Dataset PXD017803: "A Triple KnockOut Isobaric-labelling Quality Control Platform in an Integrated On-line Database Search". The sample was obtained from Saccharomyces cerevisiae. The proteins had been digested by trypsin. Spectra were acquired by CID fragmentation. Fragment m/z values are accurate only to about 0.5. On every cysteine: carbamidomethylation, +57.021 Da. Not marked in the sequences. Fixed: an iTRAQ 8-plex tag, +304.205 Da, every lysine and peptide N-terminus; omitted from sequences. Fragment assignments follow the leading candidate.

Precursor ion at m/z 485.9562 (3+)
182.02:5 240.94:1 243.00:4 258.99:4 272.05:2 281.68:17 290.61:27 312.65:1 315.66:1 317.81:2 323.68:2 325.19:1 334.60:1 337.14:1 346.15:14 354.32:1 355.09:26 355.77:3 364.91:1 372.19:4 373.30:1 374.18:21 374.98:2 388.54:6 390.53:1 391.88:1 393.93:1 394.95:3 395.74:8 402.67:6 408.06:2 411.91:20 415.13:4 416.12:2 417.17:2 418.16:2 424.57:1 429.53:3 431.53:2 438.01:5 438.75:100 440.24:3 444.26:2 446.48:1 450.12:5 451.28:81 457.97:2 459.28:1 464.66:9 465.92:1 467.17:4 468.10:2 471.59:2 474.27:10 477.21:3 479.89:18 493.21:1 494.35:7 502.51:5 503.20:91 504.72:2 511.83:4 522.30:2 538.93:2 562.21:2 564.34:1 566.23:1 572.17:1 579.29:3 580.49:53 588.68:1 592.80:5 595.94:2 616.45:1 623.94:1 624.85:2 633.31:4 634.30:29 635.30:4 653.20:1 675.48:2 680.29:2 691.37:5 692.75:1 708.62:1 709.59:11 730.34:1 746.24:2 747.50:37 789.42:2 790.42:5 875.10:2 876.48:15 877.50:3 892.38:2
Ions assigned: {"y1 +K": 451.28, "y2 +E": 580.49, "y2²⁺": 290.61, "y3 +E": 709.59, "y3²⁺": 355.09, "y4²⁺ +I": 411.91, "b3 +SLE": 634.30, "b4 +I": 747.50, "b4²⁺": 374.18, "b5 +E": 876.48, "b5²⁺": 438.75, "b6²⁺ +E": 503.20, "y3-H2O": 691.37, "parent-H2O³⁺": 479.89, "b3 13C": 635.30, "b5 13C": 877.50}
Best hit: SLEIEEK
Conf.: probable
Mods: only the fixed ones; Chemical formula: C50[13C]14H110N14[15N]2O21; Theoretical neutral mass: 1454.8442 Da; Precursor mass error: +1.8 ppm; Share of listed intensity explained: 70%; Bonds covered: 4 of 6; Source protein: Protein phosphatase PP2A regulatory subunit B (CDC55, Q00362); Residues: 80-86